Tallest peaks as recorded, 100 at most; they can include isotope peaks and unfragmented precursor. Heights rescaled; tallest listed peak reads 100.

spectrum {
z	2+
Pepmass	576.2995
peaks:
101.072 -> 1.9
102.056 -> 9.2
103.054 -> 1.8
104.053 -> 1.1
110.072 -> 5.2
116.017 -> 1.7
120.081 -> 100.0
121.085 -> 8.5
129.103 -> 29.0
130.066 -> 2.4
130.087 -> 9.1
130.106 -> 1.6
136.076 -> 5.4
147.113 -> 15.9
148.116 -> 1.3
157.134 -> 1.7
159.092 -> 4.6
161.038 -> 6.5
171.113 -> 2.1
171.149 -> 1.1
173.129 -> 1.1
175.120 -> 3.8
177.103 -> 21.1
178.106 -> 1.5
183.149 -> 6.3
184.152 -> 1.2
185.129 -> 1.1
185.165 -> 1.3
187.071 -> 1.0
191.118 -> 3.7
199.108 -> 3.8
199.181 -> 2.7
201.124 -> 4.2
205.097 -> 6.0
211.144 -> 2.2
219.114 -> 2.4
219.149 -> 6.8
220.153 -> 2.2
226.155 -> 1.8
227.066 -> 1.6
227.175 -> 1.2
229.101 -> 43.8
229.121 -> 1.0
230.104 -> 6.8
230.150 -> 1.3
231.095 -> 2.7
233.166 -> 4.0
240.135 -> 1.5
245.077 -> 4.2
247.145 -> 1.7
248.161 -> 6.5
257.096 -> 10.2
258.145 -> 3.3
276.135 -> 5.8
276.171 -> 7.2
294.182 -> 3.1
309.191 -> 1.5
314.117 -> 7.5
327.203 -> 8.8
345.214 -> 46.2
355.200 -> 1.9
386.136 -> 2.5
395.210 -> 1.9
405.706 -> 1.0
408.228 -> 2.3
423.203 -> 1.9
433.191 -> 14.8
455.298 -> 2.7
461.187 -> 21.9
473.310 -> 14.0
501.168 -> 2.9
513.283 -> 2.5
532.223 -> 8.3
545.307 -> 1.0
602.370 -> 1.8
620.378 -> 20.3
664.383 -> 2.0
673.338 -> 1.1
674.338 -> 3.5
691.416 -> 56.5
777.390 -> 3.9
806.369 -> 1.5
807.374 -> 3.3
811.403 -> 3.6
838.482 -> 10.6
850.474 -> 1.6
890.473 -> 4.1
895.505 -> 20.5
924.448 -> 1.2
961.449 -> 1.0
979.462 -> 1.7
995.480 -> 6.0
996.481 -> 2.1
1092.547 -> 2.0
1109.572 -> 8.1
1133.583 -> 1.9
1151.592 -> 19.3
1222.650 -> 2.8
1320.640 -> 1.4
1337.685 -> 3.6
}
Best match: C(pyrocam)IGFAFKPTK - 0.75
Precursor neutral mass: 1150.584 Da
Annotated peaks: 147.11 y1 | 248.16 y2 | 345.21 y3 | 473.31 y4 | 620.38 y5 | 691.42 y6 | 838.48 y7 | 895.51 y8 | 257.10 b2 | 314.12 b3 | 461.19 b4 | 532.22 b5 | 129.10 y1-H2O | 130.09 y1-NH3 | 230.15 y2-H2O | 327.20 y3-H2O | 455.30 y4-H2O | 602.37 y5-H2O | 116.02 a1 | 229.10 a2 | 433.19 a4 | 1151.59 p | 171.11 int IG | 177.10 int GF-CO | 191.12 int FA-CO | 199.11 int PT | 205.10 int GF | 219.11 int FA | 226.16 int KP | 276.14 int GFA | 276.17 int FK | 423.20 int GFAF | 120.08 Imm-F | 121.09 Imm-F M+1 | 130.11 y1-H2O M+1 | 148.12 y1 M+1 | 178.11 int GF-CO M+1 | 230.10 a2 M+1

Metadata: The sample comes from Trypanosoma brucei. Sample details: material: cells; time: bloodstream form. Digestion protease: trypsin. The instrument in this experiment was Q Exactive. The peak lists were processed by MaxQuant, which moves fragments of known charge to their 1+ m/z.